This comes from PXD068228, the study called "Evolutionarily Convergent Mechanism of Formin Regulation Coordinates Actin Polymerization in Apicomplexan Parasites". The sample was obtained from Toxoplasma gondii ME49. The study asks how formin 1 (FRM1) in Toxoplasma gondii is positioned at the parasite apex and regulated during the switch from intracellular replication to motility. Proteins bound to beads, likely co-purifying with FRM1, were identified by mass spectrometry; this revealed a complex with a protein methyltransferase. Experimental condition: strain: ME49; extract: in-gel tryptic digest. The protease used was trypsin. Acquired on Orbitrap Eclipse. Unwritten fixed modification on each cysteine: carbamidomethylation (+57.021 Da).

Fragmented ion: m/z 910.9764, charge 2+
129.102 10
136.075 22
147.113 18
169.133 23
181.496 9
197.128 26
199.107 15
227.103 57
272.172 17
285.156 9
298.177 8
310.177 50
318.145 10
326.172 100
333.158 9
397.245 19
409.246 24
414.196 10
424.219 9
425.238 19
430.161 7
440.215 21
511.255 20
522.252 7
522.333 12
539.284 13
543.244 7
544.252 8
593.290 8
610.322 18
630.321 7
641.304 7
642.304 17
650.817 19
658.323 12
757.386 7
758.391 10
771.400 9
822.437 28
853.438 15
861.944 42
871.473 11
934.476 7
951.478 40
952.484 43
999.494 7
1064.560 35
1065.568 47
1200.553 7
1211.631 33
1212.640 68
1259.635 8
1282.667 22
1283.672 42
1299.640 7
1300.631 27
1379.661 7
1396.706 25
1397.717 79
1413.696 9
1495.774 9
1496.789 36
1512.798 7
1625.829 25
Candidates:
1) VPEVNAFIEGNEIVYK, 0.99
PTMs: none
Chemical formula: C84H129N19O26
Monoisotopic mass: 1819.9356 Da
Matched intensity: 59%
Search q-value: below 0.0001
Protein: dihydrolipoyllysine-residue succinyltransferase (TGME49_219550, A0A125YJF1)
Protein positions: 314-329
Residues whose order the peaks leave open: V1-P2, G10-E12
Peak assignments:
y1-H2O+ 129.102
Imm-Y 136.075
y1+ 147.113
a2+ 169.133
b2+ 197.128
internal PE-CO 199.107
internal PE 227.103
internal VNA 285.156
a3+ 298.177
y2+ 310.177
b3+ 326.172
internal NAF 333.158
a4+ 397.245
y3+ 409.246
internal EVNA 414.196
b4+ 425.238
internal EGNE 430.161
internal PEVN 440.215
internal PEVNA 511.255
b5-NH3+ 522.252
y4+ 522.333
b5+ 539.284
b6-NH3+ 593.290
b6+ 610.322
internal PEVNAF 658.323
b7+ 757.386
y7+ 822.437
b8-NH3+ 853.438
y8+ 951.478
y8+ M+1 952.484
y9+ 1064.560
y10+ 1211.631
y11+ 1282.667
b12+ 1299.640
y12+ 1396.706
y13+ 1495.774